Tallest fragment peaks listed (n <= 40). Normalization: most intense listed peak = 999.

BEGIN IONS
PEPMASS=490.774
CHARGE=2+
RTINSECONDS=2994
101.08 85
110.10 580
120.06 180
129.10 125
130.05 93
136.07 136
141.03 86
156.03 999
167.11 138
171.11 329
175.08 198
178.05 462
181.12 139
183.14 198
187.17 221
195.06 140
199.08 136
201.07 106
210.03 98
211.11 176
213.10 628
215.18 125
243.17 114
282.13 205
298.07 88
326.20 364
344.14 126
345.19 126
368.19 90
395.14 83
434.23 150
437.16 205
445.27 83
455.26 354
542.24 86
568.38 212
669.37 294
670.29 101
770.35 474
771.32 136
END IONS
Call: LPTTLELGH (prob. 99%)
Elemental formula: C44H73N11O14; Share of listed intensity explained: 56%; Backbone bonds with an ion: 8 of 8; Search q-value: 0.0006; Neutral mass: 979.533 Da; Specificity: one end was not made by the enzyme
Annotation: 110.10 is imm(H), 156.03 is y1, 183.14 is a2, 195.06 is y2-18, 211.11 is b2, 213.10 is y2, 326.20 is y3, 395.14 is b4-18, 434.23 is y8^2+, 455.26 is y4, 568.38 is y5, 669.37 is y6, 670.29 is y6 isotope, 770.35 is y7, 771.32 is y7 isotope

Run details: The digestion used trypsin. The technique used to fragment the peptides was HCD. The fragment scans are low resolution (about ±0.5 m/z).